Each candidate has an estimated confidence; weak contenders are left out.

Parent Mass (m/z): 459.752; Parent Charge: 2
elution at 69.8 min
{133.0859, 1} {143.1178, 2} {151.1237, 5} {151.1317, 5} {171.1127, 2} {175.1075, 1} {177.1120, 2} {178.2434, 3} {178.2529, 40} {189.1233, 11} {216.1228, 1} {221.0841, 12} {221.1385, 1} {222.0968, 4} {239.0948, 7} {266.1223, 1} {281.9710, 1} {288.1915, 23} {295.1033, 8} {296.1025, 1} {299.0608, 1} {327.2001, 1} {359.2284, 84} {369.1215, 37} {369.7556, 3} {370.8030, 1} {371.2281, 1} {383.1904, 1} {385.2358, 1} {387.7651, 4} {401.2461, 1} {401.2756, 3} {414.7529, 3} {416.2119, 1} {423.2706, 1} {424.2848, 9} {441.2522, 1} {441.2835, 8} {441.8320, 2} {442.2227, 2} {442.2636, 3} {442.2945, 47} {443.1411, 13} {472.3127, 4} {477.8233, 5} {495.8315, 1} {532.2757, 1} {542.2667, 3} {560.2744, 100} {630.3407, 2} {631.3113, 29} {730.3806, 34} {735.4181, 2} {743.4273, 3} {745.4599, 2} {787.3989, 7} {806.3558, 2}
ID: GIM(+15.99)ELAVGL
Certainty: secure, 99%
Modifications: oxidation on M3 | Monoisotopic mass: 917.4892 Da | Backbone bonds with an ion: 6 of 8 | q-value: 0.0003 | Protein: Cytochrome c oxidase subunit 8A, mitochondrial (COX8A, P10176) | Location: 36-44 | Taxon: Homo sapiens | Residues the ladder does not order: G1-I2, M3-E4
Peak assignments: 189.1233 -> y2; 288.1915 -> y3; 359.2284 -> y4; 472.3127 -> y5; 171.1127 -> b2; 560.2744 -> b5; 631.3113 -> b6; 730.3806 -> b7; 787.3989 -> b8; 383.1904 -> b4-CH4SO; 542.2667 -> b5-H2O; 143.1178 -> a2; 532.2757 -> a5

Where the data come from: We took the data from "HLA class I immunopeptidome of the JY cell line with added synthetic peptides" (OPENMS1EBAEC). Sample organism: Homo sapiens. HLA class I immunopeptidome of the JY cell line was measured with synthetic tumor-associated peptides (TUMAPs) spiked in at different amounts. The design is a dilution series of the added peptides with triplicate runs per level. Conditions of this sample: strain: JY cell line. A protease was not used on the sample before the peptides were measured. Fragmentation used: CID.